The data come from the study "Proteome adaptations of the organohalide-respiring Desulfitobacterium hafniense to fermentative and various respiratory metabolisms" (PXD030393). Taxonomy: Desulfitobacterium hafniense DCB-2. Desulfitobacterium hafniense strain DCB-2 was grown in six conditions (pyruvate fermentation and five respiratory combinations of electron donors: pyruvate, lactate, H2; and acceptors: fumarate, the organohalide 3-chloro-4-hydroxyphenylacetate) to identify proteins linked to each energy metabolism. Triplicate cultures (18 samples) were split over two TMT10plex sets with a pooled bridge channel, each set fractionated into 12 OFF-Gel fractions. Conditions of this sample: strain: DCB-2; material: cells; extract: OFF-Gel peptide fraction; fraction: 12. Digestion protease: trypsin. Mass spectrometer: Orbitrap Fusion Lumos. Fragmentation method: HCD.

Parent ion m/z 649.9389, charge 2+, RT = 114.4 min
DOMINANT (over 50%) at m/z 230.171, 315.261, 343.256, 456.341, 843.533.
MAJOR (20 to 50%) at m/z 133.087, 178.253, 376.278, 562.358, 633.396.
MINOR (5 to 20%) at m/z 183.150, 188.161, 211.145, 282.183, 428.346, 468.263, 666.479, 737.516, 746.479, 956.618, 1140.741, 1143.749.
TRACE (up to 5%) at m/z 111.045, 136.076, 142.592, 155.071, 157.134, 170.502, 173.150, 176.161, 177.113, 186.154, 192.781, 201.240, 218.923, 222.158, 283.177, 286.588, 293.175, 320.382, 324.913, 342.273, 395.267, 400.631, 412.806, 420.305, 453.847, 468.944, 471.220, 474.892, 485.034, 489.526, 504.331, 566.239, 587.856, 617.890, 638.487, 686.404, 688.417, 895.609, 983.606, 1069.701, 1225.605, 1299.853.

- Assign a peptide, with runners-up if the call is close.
  (tmt)-LLPIAWK(tmt) - very strong

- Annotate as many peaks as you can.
  internal LP-CO (183.15); internal LP (211.15); whole tag (230.17); internal PIA (282.18); a(1) (315.26); b(1) (343.26); y(1) (376.28); internal LPIA (395.27); a(2) (428.35); b(2) (456.34); internal PIAW (468.26); y(2) (562.36); y(3) (633.40); a(4) (638.49); b(4) (666.48); b(5) (737.52); y(4) (746.48); y(5) (843.53); y(6) (956.62)

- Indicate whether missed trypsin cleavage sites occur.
  The peptide contains none.

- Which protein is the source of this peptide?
  CRISPR-associated HD domain protein (Dhaf_2186, B8FSK9), residues 377 to 383.

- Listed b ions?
  b1, b2, b4 and b5.

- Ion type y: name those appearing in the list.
  y1, y2, y3, y4, y5 and y6.